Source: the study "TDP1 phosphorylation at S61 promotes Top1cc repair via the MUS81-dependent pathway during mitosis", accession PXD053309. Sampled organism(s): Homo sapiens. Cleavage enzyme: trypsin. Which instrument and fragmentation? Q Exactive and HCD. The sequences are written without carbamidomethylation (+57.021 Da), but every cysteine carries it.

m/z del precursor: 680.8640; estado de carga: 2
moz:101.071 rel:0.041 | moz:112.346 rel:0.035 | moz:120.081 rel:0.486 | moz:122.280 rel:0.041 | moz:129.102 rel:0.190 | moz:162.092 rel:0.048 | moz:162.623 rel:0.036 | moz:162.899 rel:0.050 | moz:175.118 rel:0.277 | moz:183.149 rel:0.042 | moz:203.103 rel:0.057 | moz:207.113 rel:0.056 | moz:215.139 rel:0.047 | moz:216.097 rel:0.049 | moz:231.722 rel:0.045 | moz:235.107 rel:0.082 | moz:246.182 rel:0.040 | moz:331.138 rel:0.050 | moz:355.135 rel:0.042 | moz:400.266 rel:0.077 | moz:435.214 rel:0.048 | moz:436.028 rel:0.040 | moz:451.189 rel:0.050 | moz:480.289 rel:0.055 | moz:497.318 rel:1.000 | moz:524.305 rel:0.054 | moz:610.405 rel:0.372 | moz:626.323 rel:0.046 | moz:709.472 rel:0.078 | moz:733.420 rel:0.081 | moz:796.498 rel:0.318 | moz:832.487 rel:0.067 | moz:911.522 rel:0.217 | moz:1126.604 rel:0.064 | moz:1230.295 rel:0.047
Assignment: FSNTDSVLPPKR - high
Modifications: none
Elemental formula: C60H97N17O19
Explained intensity: 74%
Bond coverage: 8 of 11
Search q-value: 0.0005
Neutral mass: 1359.713 Da
What each peak is:
y4	497.318
immonium F	120.081
y5	610.405
y7	796.498
y1	175.118
y8	911.522
b2	235.107
y6	709.472
y3	400.266
y10	1126.604
a2	207.113
y4-NH3	480.289
b3-H2O	331.138
int(NT)	216.097